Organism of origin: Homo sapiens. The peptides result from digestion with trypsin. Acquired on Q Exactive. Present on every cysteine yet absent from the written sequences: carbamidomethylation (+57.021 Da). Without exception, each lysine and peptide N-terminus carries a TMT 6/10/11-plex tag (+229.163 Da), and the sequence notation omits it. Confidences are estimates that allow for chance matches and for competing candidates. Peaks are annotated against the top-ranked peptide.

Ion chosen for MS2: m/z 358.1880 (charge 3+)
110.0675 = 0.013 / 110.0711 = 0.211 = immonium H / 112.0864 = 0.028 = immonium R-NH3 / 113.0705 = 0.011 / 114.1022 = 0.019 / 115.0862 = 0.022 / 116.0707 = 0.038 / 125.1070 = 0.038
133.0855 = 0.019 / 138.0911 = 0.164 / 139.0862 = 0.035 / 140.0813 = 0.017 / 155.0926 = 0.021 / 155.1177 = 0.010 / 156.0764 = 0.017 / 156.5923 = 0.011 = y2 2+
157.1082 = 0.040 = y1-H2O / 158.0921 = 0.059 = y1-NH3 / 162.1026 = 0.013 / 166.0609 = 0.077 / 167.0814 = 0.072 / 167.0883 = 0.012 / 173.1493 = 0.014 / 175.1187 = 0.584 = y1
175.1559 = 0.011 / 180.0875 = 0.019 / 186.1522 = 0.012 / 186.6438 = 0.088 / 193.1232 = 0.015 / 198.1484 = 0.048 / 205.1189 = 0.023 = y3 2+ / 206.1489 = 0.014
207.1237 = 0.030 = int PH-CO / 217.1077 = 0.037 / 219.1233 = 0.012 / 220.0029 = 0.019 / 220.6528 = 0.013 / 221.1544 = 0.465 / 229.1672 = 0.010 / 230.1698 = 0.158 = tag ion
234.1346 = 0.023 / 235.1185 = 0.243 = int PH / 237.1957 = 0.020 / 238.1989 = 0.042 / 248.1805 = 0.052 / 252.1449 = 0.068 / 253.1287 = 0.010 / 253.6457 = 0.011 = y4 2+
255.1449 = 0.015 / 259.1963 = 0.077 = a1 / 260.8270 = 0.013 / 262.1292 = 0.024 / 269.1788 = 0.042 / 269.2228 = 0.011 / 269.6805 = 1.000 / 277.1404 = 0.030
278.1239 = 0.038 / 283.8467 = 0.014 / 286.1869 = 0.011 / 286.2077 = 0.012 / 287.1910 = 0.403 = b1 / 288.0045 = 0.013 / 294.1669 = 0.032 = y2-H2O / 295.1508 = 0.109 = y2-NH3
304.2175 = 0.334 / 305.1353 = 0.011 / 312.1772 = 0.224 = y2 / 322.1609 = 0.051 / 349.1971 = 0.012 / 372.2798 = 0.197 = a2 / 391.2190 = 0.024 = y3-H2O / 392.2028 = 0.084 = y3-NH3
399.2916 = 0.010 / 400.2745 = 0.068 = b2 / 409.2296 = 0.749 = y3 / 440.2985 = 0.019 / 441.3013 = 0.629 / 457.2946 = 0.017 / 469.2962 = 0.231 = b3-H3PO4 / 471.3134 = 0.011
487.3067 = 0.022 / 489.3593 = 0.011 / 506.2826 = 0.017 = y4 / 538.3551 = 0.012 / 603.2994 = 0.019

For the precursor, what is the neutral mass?
M = (m/z − 1.00728) × 3 = 1071.542 Da.

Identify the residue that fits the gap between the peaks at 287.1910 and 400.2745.
Spacing 113.0835 -> leucine or isoleucine (L/I), residue mass 113.0841.

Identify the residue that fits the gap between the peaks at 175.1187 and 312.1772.
Subtraction gives 137.0585, which matches the residue mass of histidine (H) (137.0589).

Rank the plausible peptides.
GIS(ph)PPHR (99%)

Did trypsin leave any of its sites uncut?
None were missed.